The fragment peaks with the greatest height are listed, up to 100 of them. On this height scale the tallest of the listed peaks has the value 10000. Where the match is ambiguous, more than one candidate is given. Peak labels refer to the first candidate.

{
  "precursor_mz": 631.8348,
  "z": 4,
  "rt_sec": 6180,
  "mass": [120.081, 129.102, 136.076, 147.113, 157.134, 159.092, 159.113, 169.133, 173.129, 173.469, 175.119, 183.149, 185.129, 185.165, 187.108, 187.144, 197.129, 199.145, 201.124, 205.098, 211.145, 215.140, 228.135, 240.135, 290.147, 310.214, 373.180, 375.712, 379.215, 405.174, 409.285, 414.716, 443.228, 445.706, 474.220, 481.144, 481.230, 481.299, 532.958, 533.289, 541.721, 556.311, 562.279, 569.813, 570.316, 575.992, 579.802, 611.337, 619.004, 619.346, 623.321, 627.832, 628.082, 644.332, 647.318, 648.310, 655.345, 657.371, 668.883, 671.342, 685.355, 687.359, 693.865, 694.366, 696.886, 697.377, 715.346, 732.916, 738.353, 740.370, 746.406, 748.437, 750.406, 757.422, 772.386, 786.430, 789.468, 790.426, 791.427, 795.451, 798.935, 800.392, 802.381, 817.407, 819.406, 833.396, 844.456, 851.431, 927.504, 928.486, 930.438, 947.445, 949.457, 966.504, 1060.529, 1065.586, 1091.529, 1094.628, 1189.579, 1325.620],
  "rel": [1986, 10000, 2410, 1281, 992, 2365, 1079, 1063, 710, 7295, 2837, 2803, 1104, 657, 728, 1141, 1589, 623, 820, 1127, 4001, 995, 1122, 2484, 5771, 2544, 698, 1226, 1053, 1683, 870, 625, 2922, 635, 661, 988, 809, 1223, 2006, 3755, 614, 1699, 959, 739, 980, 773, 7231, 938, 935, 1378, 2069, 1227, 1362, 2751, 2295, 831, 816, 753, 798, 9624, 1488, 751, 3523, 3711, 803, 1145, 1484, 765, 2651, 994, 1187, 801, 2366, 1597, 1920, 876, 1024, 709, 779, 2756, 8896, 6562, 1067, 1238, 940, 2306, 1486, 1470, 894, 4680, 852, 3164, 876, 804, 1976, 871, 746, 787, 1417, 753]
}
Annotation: nothing assigned
Match: not identified
Neutral mass: 2523.310 Da

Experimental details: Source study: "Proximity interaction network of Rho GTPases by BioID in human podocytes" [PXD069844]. The origin of the sample is Homo sapiens. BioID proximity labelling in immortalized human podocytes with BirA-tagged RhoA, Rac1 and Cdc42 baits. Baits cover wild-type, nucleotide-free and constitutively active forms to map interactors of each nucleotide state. Recorded for this sample: material: immortalized podocytes, streptavidin pulldown; treatment: BioID bait Cdc42; genotype: wild type. Enzyme used for proteolysis: trypsin. The mass spectrometer used for acquisition was Orbitrap Fusion.